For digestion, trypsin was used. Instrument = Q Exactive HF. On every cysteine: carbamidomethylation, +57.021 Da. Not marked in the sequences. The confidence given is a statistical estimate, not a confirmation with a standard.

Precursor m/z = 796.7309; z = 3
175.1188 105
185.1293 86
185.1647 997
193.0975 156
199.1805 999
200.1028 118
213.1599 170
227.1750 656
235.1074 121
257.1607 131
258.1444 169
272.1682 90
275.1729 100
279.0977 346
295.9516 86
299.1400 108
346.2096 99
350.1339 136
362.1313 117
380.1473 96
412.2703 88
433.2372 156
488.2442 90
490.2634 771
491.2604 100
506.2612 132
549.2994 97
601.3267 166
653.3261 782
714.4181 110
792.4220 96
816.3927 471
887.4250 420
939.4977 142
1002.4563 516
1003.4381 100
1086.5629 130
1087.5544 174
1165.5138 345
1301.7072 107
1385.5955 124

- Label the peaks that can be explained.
  199.1805 a(2); 653.3261 y(6); 490.2634 y(5); 227.1750 b(2); 1002.4563 y(9); 816.3927 y(7); 887.4250 y(8); 279.0977 int YD; 1165.5138 y(10); 258.1444 y(2)-NH3; 433.2372 y(4); 350.1339 int YDA; 257.1607 y(2)-H2O; 1385.5955 y(12); 235.1074 int YA; 200.1028 int AQ; 714.4181 b(7)-H2O; 275.1729 y(2); 346.2096 y(3); 185.1293 int AL

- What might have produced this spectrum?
  IILGTYALSAGYYDAYYGSAQK (0.99)

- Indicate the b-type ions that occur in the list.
  b2.

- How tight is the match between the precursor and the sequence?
  Theory gives m/z 796.7301; the error is then +1.0 ppm.

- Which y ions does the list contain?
  y2, y3, y4, y5, y6, y7, y8, y9, y10 and y12.

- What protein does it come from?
  Glutamyl-tRNA(Gln) amidotransferase subunit A (gatA, A0A2T7WQ65, Microbacterium testaceum), residues 366 to 387; it is shared, with other genes numbering 1.